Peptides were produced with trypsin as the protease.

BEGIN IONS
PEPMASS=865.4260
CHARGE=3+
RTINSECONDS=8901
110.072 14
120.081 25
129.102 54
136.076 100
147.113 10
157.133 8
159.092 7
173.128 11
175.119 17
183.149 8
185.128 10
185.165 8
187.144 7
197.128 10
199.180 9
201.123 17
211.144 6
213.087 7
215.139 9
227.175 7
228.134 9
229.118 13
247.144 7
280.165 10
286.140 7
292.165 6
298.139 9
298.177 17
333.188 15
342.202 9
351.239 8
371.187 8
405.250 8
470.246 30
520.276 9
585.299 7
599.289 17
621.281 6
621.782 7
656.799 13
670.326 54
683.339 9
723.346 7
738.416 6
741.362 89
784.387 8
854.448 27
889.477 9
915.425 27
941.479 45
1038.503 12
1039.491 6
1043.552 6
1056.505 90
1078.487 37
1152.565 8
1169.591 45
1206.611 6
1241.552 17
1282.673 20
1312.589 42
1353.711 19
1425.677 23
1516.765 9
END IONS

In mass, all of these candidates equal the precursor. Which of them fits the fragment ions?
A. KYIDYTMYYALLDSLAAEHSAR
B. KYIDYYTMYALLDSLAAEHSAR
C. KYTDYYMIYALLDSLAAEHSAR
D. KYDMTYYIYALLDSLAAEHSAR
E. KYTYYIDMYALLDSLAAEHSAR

A.

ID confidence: 0.99
Fragment matches:
110.07  Imm-H
136.08  Imm-Y
157.13  int AL-28
173.13  int SL-28
175.12  y(1)
185.13  int AL
199.18  int LL-28
201.12  int SL
227.18  int LL
229.12  int ID
292.17  b(2)
333.19  y(3)
342.20  int LLD
371.19  y(7)^2
405.25  b(3)
470.25  y(4)
520.28  b(4)
585.30  y(11)^2
599.29  y(5)
621.28  b(9)^2
621.78  b(9)^2 isotope
656.80  b(10)^2
670.33  y(6)
683.34  b(5)
723.35  y(7)-18
741.36  y(7)
784.39  b(6)
854.45  y(8)
915.43  b(7)
941.48  y(9)
1038.50  y(10)-18
1056.51  y(10)
1078.49  b(8)
1152.57  y(11)-17
1169.59  y(11)
1241.55  b(9)
1282.67  y(12)
1312.59  b(10)
1353.71  y(13)
1425.68  b(11)
1516.77  y(14)